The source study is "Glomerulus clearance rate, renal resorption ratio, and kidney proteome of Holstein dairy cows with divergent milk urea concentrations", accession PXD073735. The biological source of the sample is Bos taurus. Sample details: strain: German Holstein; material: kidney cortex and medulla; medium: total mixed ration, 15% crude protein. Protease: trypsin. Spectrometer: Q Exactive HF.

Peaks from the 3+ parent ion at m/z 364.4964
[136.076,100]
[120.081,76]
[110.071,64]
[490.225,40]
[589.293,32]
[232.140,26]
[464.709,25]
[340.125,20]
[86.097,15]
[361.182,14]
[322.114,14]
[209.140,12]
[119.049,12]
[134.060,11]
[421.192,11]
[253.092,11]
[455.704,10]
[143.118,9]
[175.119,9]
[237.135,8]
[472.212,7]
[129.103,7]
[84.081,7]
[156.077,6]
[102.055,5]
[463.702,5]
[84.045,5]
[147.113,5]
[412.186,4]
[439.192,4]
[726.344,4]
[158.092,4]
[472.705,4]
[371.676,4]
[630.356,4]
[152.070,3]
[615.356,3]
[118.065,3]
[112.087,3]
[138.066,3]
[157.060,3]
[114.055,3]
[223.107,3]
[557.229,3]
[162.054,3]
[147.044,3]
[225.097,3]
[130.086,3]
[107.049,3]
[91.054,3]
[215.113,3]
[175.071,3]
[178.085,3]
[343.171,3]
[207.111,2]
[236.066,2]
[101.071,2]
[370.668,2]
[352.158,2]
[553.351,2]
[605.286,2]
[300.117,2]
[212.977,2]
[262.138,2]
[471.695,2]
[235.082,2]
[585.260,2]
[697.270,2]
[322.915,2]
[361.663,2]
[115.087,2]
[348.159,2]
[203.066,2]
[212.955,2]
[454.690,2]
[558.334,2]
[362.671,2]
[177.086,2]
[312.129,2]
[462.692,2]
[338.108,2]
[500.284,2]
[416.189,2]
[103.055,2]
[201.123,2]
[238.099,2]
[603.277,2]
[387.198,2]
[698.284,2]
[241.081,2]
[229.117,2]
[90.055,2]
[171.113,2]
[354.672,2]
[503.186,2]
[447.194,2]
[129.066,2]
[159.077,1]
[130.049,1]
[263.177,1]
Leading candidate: FSDH[+15.9949]VEEGR (weak)
Observed mass: 1090.467 Da
Fragment matches: 84.05 (Imm-E-H2O), 102.06 (Imm-E), 110.07 (Imm-H), 112.09 (Imm-R-NH3), 120.08 (Imm-F), 158.09 (y1-NH3+), 175.07 (SD-CO internal), 175.12 (y1+), 201.12 (VE-CO internal), 203.07 (SD internal), 207.11 (a2+), 215.11 (y2-NH3+), 229.12 (VE internal), 232.14 (y2+), 343.17 (y3-H2O+), 361.18 (y3+), 362.67 (y6-H2O++), 371.68 (y6++), 463.70 (y8-H2O++), 472.21 (y4-H2O+), 472.71 (y8++), 490.23 (y4+), 503.19 (b4+), 589.29 (y5+)